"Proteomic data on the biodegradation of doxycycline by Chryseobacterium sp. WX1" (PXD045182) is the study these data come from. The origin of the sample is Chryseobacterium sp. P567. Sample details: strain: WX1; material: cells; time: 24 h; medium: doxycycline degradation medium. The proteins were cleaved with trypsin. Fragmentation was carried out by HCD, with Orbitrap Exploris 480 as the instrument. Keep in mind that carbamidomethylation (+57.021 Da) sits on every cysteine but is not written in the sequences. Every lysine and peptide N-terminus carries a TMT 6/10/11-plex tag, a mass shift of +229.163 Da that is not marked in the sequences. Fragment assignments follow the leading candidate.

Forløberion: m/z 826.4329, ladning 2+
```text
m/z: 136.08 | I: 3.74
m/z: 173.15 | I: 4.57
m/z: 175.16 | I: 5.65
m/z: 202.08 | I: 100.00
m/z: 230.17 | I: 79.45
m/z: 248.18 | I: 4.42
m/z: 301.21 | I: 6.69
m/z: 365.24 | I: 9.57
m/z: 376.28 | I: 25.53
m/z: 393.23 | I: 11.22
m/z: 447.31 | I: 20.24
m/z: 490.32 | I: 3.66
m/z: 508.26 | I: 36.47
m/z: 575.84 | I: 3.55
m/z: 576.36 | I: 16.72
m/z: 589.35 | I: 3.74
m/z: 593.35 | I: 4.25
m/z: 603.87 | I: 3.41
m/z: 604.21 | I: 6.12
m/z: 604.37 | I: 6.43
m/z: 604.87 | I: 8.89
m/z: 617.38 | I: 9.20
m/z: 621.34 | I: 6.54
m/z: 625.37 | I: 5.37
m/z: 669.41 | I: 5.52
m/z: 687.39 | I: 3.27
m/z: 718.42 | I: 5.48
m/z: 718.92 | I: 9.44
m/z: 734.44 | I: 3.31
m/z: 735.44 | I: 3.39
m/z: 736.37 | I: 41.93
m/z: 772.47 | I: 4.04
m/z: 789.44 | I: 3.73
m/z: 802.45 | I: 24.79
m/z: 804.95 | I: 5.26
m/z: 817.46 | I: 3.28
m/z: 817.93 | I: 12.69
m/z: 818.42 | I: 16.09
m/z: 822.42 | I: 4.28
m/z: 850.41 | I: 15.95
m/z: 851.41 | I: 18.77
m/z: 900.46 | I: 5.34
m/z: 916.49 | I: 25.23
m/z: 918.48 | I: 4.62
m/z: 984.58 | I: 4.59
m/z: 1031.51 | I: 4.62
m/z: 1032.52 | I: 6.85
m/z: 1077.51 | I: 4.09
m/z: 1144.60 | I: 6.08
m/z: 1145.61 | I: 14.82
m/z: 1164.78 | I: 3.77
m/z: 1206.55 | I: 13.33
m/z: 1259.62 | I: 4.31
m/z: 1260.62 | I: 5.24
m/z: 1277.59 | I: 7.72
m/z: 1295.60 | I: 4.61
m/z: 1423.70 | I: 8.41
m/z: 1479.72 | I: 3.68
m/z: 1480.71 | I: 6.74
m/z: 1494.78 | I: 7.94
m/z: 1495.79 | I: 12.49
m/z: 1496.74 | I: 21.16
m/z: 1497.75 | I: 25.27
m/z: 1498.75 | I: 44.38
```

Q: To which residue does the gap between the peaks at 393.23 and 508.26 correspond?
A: Here the gap is 115.03, a match for aspartate (D) with its residue mass of 115.03.

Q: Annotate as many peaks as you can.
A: [(136.08, "imm(Y)"), (230.17, "intact tag"), (365.24, "a1"), (376.28, "y1"), (393.23, "b1"), (447.31, "y2"), (508.26, "b2"), (576.36, "y3"), (593.35, "a3"), (621.34, "b3"), (687.39, "y4-H2O"), (736.37, "b4"), (802.45, "y5"), (817.93, "precursor-NH3++"), (822.42, "a5"), (850.41, "b5"), (916.49, "y6"), (1031.51, "y7"), (1144.60, "y8"), (1259.62, "y9"), (1260.62, "y9 13C")]

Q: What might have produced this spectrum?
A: {"YDLDNPEEAK": "high, 99%"}

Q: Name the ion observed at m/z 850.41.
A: The signal at m/z 850.41 corresponds to b5, namely the first 5 residues (YDLDN), charge 1+.